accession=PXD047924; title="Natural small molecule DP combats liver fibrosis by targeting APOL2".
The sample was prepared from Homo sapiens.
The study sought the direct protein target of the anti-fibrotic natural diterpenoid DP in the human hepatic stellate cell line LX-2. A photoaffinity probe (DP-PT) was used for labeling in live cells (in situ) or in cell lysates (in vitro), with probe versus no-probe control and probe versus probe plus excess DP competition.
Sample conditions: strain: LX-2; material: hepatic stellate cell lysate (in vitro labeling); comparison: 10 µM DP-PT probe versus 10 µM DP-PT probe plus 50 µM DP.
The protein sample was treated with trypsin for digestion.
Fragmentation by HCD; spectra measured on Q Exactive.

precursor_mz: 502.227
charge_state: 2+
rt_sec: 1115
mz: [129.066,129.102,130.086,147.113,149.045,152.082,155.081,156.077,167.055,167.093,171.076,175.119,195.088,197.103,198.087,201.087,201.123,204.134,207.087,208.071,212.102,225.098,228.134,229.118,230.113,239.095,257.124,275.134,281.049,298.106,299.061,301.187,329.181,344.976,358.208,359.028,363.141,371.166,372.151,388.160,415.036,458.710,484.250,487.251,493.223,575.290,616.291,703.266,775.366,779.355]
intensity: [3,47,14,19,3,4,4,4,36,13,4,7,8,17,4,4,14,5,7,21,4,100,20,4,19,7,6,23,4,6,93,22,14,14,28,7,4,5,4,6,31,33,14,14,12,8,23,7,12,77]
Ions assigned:
ion	m/z
y1	147.11
y2	204.13
y3	301.19
y4	358.21
y5	487.25
y6	616.29
y7	779.36
y8^2	458.71
b2	225.10
b3	388.16
b6	703.27
y1-H2O	129.10
y1-NH3	130.09
b2-H2O	207.09
a2	197.10
precursor-H2O^2	493.22
internal-GP	155.08
internal-GPG	212.10
Possible peptides:
#1 SHYEEGPGK (99%)
Modified residues: none; Intensity explained: 51%; Bonds covered: 8 of 8; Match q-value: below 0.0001; From protein: Cytochrome c oxidase subunit 7C, mitochondrial (COX7C, P15954)